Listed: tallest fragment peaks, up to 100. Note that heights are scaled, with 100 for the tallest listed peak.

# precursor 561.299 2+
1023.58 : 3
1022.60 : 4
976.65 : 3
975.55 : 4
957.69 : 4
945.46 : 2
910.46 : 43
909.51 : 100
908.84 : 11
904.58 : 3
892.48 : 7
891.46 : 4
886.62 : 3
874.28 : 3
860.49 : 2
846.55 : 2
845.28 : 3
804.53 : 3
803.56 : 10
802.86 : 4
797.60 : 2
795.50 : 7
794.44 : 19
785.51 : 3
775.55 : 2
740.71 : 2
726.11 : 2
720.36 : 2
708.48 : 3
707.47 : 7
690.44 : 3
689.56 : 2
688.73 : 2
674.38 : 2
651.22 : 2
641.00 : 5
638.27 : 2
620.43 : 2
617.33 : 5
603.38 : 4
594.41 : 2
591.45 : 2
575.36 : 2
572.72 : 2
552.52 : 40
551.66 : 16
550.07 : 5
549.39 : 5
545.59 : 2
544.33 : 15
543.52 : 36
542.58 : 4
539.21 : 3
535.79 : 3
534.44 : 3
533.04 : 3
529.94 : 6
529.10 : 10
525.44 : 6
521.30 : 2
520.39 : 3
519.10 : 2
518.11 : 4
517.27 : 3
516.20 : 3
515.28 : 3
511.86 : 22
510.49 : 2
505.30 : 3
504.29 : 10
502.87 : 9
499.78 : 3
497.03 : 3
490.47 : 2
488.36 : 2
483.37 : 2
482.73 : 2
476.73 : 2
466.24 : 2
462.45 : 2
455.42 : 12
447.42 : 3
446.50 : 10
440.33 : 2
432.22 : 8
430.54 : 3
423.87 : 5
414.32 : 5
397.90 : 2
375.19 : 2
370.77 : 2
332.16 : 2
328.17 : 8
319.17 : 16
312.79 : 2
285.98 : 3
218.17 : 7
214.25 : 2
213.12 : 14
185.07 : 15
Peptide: VLDSM[+15.9949]QLTAK
Reliability: almost certain
Could also be: none close
Modifications: oxidation on M5
Backbone bonds with an ion: 8 of 9
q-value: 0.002
Protein match: Thioredoxin peroxidase (GRAN_0927, A0A4Q0T2Z4)
Residues: 162-171
Measured neutral mass: 1120.583 Da
Order taken from the database: M5-Q6
Fragment annotation:
218.17,y2
319.17,y3
432.22,y4
707.47,y6
794.44,y7
909.51,y8
455.42,y8++
1022.60,y9
511.86,y9++
213.12,b2
328.17,b3
803.56,b7
904.58,b8
975.55,b9
414.32,y4-H2O
891.46,y8-H2O
446.50,y8-H2O++
502.87,y9-H2O++
185.07,a2
552.52,prec-H2O++
708.48,y6 isotope
795.50,y7 isotope
804.53,b7 isotope
910.46,y8 isotope
976.65,b9 isotope
1023.58,y9 isotope

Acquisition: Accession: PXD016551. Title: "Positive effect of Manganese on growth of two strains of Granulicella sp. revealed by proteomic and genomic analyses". The sample derives from Granulicella sp. Sample conditions: strain: 5B5; genome: CP046444; material: cells (cytosolic protein extract); time: day 4 of growth; medium: PSYL5 medium. The proteins were cleaved with trypsin. Data were collected with CID fragmentation on LTQ Orbitrap Velos. Fragments were measured at unit resolution, so match them within 0.5 m/z.